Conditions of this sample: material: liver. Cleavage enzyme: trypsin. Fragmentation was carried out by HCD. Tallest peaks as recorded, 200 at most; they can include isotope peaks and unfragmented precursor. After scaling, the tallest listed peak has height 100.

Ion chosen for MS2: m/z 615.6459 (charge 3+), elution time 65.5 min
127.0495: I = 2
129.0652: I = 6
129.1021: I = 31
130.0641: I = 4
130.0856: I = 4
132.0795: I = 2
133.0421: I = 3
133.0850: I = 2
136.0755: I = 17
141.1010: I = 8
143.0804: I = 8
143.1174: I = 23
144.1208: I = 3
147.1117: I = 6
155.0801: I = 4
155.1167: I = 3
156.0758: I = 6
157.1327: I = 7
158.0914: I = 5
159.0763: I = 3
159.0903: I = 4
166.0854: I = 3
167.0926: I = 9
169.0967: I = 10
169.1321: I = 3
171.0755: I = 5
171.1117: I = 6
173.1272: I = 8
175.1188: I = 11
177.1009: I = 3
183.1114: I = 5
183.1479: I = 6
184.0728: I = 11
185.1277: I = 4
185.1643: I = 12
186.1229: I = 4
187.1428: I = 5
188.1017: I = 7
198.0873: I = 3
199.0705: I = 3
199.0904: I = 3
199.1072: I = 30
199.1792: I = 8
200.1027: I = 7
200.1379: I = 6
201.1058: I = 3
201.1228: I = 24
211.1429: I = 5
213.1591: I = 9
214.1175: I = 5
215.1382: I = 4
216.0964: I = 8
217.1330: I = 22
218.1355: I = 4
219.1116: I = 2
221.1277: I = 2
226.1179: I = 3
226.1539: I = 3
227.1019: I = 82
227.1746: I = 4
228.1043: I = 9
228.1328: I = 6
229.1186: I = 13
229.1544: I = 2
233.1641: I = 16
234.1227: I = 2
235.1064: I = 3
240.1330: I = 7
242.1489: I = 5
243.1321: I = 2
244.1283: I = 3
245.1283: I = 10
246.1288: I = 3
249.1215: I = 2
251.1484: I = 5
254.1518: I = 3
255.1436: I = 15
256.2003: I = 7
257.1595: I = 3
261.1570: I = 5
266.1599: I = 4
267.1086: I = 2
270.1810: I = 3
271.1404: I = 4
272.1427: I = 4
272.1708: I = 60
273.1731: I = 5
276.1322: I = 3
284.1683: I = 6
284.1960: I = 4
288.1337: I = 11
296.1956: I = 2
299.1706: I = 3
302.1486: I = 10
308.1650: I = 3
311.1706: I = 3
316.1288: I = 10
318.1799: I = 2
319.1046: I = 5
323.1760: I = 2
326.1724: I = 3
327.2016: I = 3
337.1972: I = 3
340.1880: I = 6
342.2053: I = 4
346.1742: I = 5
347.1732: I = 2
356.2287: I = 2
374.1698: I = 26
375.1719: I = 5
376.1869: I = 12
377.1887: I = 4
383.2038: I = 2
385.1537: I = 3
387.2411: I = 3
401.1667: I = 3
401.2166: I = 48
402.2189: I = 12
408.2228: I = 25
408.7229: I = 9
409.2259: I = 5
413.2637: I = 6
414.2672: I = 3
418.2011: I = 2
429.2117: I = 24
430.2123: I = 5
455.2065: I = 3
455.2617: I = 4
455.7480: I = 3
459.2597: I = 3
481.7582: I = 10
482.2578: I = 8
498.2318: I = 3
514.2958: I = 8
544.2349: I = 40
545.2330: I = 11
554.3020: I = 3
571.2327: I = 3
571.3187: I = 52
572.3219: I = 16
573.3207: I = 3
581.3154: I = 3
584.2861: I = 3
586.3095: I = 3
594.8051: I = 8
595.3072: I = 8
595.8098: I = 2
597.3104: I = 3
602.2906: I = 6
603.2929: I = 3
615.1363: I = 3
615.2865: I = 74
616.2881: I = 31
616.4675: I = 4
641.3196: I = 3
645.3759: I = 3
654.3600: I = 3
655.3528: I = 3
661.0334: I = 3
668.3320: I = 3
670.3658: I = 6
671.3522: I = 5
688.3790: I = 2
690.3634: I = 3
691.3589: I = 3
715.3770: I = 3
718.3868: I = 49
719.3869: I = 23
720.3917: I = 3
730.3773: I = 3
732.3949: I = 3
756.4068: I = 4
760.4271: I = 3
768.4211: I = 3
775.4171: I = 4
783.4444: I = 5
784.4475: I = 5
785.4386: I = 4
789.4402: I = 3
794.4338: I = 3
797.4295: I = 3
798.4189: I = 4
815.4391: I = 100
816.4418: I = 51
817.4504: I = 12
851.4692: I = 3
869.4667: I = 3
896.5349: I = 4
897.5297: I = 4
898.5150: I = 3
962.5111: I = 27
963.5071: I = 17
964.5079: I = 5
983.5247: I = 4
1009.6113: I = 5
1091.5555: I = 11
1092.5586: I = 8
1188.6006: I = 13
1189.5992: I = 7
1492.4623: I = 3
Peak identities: y7 (815.4391); internal-PE (227.1019); y2 (272.1708); y5 (571.3187); y7 isotope (816.4418); y6 (718.3868); y3 (401.2166); b5 (544.2349); internal-PE-28 (199.1072); y8 (962.5111); internal-PEF (374.1698); y7(2+) (408.2228); b4 (429.2117); internal-ID-28 (201.1228); y6 isotope (719.3869); internal-GL-28 (143.1174); internal-FP-28 (217.1330); y8 isotope (963.5071); y5 isotope (572.3219); internal-FI-28 (233.1641); y2-17 (255.1436); y10 (1188.6006); internal-ID (229.1186); internal-FID (376.1869); y7 2nd isotope (817.4504); y3 isotope (402.2189); b5 isotope (545.2330); a3 (288.1337); y1 (175.1188); y9 (1091.5555); b3 (316.1288); internal-FP (245.1283); y8(2+) (481.7582); internal-PFG (302.1486); internal-PE isotope (228.1043); y7(2+) isotope (408.7229); y10(2+) (594.8051); y8(2+) isotope (482.2578); y10(2+) isotope (595.3072); y4 (514.2958); y9 isotope (1092.5586); y10 isotope (1189.5992); internal-LPE (340.1880); internal-LP-28 (183.1479); internal-GL (171.1117); internal-PEF isotope (375.1719); internal-FI (261.1570); internal-LP (211.1429); y8 2nd isotope (964.5079); b4 isotope (430.2123); y7(2+) 2nd isotope (409.2259); y2 isotope (273.1731); y1-17 (158.0914); internal-FP-28 isotope (218.1355); y7-17 (798.4189); internal-LE-28 (215.1382); internal-FID isotope (377.1887); internal-GL-28 isotope (144.1208); y5 2nd isotope (573.3207); internal-FP isotope (246.1288); y7-18 (797.4295); y6 2nd isotope (720.3917); internal-DLP (326.1724); y3-18 (383.2038); y10(2+) 2nd isotope (595.8098); internal-LE (243.1321); internal-GFI (318.1799)
Leading candidate: [Gln->pyro-Glu]-QGFIDLPEFPFGLEPR
Certainty: secure
Elemental formula: C89H125N19O24; Monoisotopic mass: 1843.9145 Da; Explained intensity: 61%; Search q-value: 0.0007; Stretches of unproven order: Q1-F3